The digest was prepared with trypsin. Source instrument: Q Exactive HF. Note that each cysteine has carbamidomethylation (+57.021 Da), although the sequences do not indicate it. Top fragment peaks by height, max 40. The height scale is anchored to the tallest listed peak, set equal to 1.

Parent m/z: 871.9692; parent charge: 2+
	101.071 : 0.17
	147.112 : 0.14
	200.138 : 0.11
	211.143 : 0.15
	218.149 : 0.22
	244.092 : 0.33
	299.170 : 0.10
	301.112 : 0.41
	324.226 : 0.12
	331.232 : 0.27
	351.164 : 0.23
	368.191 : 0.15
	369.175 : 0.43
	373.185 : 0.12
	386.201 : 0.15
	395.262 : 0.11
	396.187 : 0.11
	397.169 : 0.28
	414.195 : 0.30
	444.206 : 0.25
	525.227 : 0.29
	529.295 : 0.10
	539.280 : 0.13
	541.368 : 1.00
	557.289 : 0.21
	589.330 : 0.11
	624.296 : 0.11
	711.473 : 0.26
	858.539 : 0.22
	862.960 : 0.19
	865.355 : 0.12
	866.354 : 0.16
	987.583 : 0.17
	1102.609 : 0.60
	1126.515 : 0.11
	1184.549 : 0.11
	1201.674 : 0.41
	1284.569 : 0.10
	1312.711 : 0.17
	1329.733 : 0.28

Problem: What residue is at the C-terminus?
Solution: K (lysine).

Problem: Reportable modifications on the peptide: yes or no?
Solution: None.

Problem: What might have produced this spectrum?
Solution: QDGIQVDEFGLPILAK
Reliability: firm
Close rivals: -

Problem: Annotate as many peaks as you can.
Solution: a1 101.07; y1 147.11; y2-H2O 200.14; int. LP 211.14; y2 218.15; b2 244.09; int. GIQ 299.17; b3 301.11; int. LPI 324.23; y3 331.23; a4 386.20; int. PILA 395.26; b4-H2O 396.19; b4-NH3 397.17; b4 414.20; b5-NH3 525.23; y5 541.37; b6-NH3 624.30; y7 711.47; y8 858.54; precursor-H2O++ 862.96; y9 987.58; y10 1102.61; b11-H2O 1184.55; y11 1201.67; y12-NH3 1312.71; y12 1329.73

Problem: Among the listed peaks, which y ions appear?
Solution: y1, y2, y3, y5, y7, y8, y9, y10, y11 and y12.